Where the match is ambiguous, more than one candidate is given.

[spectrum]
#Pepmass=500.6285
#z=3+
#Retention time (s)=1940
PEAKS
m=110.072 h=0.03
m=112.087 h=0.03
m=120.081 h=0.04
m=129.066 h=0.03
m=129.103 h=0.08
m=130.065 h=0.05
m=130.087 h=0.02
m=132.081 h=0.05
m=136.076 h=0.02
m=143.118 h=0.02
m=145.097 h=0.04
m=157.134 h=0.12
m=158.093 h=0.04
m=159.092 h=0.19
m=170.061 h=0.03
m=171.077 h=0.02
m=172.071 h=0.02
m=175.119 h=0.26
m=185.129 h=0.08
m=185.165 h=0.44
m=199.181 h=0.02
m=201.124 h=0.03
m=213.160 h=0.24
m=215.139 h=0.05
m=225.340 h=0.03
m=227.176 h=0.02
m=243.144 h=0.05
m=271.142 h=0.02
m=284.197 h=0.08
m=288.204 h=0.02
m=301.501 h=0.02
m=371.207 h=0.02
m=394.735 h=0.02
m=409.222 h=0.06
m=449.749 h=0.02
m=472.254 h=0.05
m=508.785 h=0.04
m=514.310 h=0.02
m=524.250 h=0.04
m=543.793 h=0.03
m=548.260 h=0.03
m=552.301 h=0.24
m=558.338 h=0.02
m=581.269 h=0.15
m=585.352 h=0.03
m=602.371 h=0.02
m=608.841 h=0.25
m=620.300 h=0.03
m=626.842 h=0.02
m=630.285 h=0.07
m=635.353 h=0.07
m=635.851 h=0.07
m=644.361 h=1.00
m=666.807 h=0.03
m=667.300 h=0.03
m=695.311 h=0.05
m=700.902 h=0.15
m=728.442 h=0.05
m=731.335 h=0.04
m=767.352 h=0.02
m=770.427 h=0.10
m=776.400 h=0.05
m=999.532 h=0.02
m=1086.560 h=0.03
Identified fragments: 644.36 [y12^2+], 185.17 [a2], 175.12 [y1], 608.84 [y11^2+], 552.30 [y10^2+], 213.16 [b2], 700.90 [y13^2+], 157.13 [internal LA-28], 284.20 [b3], 185.13 [internal LA], 635.85 [y12-17^2+], 635.35 [y12-18^2+], 508.79 [y9^2+], 158.09 [y1-17], 201.12 [internal LS], 1086.56 [y10-17], 112.09 [imm(R-17)], 514.31 [y4-17], 449.75 [y8-17^2+], 602.37 [y5], 999.53 [y9-17]
Interpretation: VLALSTQGQASLRR (0.98)
Molecular formula: C63H114N22O20
Mass error: +3.8 ppm
Intensity explained: 64%
Bond coverage: 7 of 13
Residues the ladder does not order: T6-Q9, A10-R13

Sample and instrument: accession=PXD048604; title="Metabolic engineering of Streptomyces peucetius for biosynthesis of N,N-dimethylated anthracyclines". Sample: Streptomyces peucetius subsp. caesius. The digest was prepared with trypsin. Instrument: Q Exactive HF, HCD.